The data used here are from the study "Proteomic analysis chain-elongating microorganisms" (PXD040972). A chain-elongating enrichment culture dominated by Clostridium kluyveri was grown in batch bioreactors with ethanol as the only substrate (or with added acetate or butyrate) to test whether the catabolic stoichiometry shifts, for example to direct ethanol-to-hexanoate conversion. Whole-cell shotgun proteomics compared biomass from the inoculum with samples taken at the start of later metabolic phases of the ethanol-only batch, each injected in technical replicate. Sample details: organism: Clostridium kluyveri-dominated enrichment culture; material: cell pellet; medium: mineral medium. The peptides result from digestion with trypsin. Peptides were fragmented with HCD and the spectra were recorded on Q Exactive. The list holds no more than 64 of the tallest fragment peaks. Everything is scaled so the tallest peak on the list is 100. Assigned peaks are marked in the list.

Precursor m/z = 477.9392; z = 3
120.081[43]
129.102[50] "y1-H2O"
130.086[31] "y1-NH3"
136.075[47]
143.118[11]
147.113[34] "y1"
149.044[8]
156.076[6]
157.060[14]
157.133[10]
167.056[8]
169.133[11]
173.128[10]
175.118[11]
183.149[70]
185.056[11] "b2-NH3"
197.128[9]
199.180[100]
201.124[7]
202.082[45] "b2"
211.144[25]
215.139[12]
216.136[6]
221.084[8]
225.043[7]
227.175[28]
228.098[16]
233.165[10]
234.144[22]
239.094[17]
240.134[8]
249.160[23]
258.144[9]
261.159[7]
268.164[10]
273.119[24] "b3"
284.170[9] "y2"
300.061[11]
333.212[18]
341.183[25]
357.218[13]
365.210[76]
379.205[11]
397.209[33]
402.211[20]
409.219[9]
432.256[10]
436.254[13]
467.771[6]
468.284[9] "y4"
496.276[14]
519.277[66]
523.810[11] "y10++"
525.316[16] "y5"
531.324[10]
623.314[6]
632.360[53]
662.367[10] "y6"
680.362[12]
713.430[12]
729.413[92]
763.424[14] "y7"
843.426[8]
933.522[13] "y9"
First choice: SNALLGITHGIAHK - almost certain
Modified residues: none
Elemental formula: C63H106N20O18
Theoretical neutral mass: 1430.7994 Da
Precursor error: -2.5 ppm
Explained intensity: 20%
Cleavages seen: 10 of 13
Measured neutral mass: 1430.796 Da